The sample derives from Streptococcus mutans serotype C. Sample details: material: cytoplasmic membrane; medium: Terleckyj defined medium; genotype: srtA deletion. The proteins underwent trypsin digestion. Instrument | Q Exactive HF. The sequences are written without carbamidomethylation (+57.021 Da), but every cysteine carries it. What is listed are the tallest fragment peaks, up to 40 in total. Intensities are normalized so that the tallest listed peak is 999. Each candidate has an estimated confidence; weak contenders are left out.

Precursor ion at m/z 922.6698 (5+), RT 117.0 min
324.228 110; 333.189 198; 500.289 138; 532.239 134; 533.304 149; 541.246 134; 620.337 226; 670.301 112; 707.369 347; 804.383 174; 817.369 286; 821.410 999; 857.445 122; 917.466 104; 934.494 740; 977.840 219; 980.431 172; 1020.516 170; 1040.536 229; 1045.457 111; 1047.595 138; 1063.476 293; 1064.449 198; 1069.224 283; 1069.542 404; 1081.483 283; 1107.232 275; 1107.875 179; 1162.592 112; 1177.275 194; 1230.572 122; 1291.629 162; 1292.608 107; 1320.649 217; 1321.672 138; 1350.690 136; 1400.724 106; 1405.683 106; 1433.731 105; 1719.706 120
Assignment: TPEVDQFYTPLLSSTMVSDELERPNVVKLGDKYYLFTASR
Confidence in the match: strong, 90%
Mods: none | Formula: C208H322N50O66S | Precursor mass error: +0.6 ppm | Explained intensity: 33% | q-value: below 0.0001 | Protein: Levansucrase (ftf, P11701) | Position in protein: 478-517 | Organism: Streptococcus mutans | Measured neutral mass: 4608.313 Da | Order taken from the database: T1-Q6, P10-L11, S13-V17, S18-K28, G30-K32, Y34-T37, A38-R40
Explained peaks: 324.228 [internal PLL], 333.189 [y(3)], 670.301 [b(6)], 817.369 [b(7)], 857.445 [y(7)], 980.431 [b(8)], 1020.516 [y(8)], 1063.476 [b(9)-H2O], 1064.449 [b(9)-NH3], 1069.224 [y(28)(3+)], 1081.483 [b(9)], 1291.629 [b(11)], 1320.649 [y(11)], 1350.690 [y(23)(2+)], 1433.731 [y(12)]
Likely also present: LGFTVSFSNNYMENDLLNSSSIASR (3+, m/z 922.77): 533.304 [y(5)], 620.337 [y(6)], 707.369 [y(7)], 821.410 [y(8)], 934.494 [y(9)], 1230.572 [b(11)], 1405.683 [y(13)]